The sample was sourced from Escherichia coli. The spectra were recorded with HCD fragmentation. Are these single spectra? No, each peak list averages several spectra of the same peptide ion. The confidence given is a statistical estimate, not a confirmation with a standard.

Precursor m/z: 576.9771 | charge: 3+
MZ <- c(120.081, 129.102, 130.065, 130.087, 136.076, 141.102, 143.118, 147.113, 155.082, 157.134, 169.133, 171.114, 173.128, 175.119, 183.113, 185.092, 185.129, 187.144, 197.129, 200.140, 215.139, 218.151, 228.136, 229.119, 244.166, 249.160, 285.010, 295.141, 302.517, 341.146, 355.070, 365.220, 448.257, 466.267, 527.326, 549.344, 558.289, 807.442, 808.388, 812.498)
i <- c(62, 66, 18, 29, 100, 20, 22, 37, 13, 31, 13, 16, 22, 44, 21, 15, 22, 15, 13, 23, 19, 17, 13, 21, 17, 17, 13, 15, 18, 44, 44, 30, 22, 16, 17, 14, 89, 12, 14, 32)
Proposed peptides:
- IAPPAVTISASYPGADAK - 0.90
PTMs: none | Molecular formula: C78H125N19O25 | Calculated monoisotopic mass: 1727.9094 Da | Share of listed intensity explained: 49% | Source protein: Multidrug efflux pump subunit AcrB (acrB, P31224) | Protein positions: 38-55 | Order taken from the database: I1-A2, P3-V6, T7-A10, S11-Y12, P13-D16
Labelled peaks: 147.11: y1 +K, 218.15: y2 +A, 558.29: y6, 808.39: y8 +SY, 185.13: b2 +IA, 549.34: b6, 129.10: y1-H2O, 130.09: y1-NH3, 200.14: y2-H2O, 157.13: a2, 341.15: internal PGAD, 365.22: internal PPAV, 466.27: internal PPAVT, 136.08: imm Y